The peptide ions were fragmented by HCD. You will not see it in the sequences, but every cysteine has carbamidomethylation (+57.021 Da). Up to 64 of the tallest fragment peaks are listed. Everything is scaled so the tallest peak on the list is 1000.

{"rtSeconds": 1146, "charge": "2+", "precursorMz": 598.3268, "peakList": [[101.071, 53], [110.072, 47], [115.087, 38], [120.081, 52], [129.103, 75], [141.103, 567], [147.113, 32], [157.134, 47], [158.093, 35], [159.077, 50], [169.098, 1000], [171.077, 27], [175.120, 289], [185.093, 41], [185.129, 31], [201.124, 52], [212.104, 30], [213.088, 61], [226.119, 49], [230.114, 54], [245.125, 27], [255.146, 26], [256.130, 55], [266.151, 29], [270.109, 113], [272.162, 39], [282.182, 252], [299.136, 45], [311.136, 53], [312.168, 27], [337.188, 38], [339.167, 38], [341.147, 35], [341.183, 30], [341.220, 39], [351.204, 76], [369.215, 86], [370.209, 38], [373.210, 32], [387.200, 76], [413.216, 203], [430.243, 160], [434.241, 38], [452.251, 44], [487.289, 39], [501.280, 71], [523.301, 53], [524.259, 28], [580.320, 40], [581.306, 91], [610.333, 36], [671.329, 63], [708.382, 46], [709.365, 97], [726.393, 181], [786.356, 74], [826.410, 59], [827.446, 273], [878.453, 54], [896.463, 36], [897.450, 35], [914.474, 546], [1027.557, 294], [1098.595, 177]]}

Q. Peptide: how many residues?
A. The peptide has 12 residues.

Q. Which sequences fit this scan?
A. PALSTQPAPASR
Est. probability: 99%
Other possibilities: none in contention

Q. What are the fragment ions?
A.
101.071,immonium Q
141.103,a(2)
157.134,internal AL-CO
158.093,y(1)-NH3
159.077,internal AS
169.098,b(2)
175.120,y(1)
185.129,internal AL
201.124,internal LS
212.104,internal TQ-H2O
226.119,internal QP
230.114,internal TQ
245.125,y(2)-NH3
256.130,internal PAS
266.151,internal PAP
272.162,internal ALS
282.182,b(3)
337.188,internal PAPA
341.220,a(4)
351.204,b(4)-H2O
369.215,b(4)
373.210,internal ALST
413.216,y(4)-NH3
430.243,y(4)
452.251,b(5)-H2O
501.280,y(5)
581.306,y(6)-NH3
708.382,y(7)-H2O
709.365,y(7)-NH3
726.393,y(7)
827.446,y(8)
896.463,y(9)-H2O
897.450,y(9)-NH3
914.474,y(9)
1027.557,y(10)
1098.595,y(11)

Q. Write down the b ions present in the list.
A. b2, b3 and b4.